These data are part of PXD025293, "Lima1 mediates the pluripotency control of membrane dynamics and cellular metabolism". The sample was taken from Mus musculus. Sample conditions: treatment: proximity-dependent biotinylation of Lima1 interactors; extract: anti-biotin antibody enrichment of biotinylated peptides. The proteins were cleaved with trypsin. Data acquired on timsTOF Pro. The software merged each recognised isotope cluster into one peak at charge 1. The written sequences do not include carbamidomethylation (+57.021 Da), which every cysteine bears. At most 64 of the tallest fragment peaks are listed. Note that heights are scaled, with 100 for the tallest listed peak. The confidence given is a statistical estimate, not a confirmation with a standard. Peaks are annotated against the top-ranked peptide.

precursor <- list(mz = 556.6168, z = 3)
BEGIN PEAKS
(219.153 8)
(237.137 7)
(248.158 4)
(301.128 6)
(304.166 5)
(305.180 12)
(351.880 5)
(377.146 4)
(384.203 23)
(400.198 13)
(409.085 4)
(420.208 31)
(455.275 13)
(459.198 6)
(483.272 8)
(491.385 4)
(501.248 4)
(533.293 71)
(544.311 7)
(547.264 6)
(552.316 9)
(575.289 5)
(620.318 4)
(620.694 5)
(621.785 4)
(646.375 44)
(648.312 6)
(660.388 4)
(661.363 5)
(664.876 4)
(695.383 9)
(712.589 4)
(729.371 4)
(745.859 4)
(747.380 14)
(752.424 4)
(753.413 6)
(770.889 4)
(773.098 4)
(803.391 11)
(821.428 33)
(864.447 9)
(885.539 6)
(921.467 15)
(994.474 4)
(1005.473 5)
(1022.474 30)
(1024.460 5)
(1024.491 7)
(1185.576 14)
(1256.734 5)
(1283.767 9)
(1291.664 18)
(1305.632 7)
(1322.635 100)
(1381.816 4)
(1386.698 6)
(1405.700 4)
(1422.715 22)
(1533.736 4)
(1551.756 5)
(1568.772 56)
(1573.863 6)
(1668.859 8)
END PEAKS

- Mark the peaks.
  248.158  y2
301.128  internal-HY
305.180  y3
377.146  internal-TGW[Dioxidation]
384.203  internal-FVH
400.198  internal-VHY
420.208  y4
455.275  a4
459.198  internal-HYTG
483.272  b4
501.248  internal-VHYT
533.293  y5
547.264  internal-FVHY
646.375  y6
729.371  b6-H2O
747.380  b6
864.447  y7
921.467  y8
994.474  a8
1022.474  b8
1185.576  y10
1322.635  y11
1551.756  y13-NH3
1568.772  y13

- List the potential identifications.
  VFVHYTGW[Dioxidation]LLDGTK - 0.90

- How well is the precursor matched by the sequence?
  The computed m/z is 556.6191; the error is therefore -4.2 ppm.